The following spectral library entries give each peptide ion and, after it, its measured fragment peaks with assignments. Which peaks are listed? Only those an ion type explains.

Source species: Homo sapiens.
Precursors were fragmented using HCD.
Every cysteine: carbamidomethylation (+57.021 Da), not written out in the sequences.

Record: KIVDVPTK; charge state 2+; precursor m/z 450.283
[
m/z=129.103, I=981 [y1-H2O+]
m/z=130.087, I=137 [y1-NH3+]
m/z=147.113, I=216 [y1+]
m/z=224.177, I=34 [b2-H2O+]
m/z=225.162, I=50 [b2-NH3+]
m/z=242.187, I=32 [b2+]
m/z=248.161, I=52 [y2+]
m/z=312.154, I=28 [internal DVP]
m/z=327.205, I=124 [y3-H2O+]
m/z=328.185, I=47 [y3-NH3+]
m/z=345.215, I=1000 [y3+]
m/z=426.272, I=45 [y4-H2O+]
m/z=439.255, I=56 [b4-NH3+]
m/z=441.774, I=54 [prec-NH3++]
m/z=444.283, I=571 [y4+]
m/z=456.289, I=35 [b4+]
m/z=555.354, I=52 [b5+]
m/z=559.311, I=103 [y5+]
m/z=658.380, I=543 [y6+]
m/z=771.462, I=214 [y7+]
]
How sure: 99%

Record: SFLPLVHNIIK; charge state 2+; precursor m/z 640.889
[
m/z=120.081, I=24 [F immonium]
m/z=130.086, I=19 [y1-NH3+]
m/z=147.113, I=38 [y1+]
m/z=183.149, I=18 [internal LP-CO]
m/z=207.113, I=270 [a2+]
m/z=211.144, I=26 [internal LP]
m/z=235.107, I=752 [b2+]
m/z=260.197, I=22 [y2+]
m/z=348.192, I=242 [b3+]
m/z=445.243, I=26 [b4+]
m/z=467.297, I=1000 [y8++]
m/z=487.322, I=29 [y4+]
m/z=523.839, I=320 [y9++]
m/z=624.386, I=123 [y5+]
m/z=657.398, I=25 [b6+]
m/z=674.398, I=62 [internal PLVHNI]
m/z=723.449, I=92 [y6+]
m/z=836.538, I=81 [y7+]
m/z=933.588, I=908 [y8+]
m/z=1046.681, I=68 [y9+]
m/z=1134.654, I=27 [b10+]
]
How sure: 99%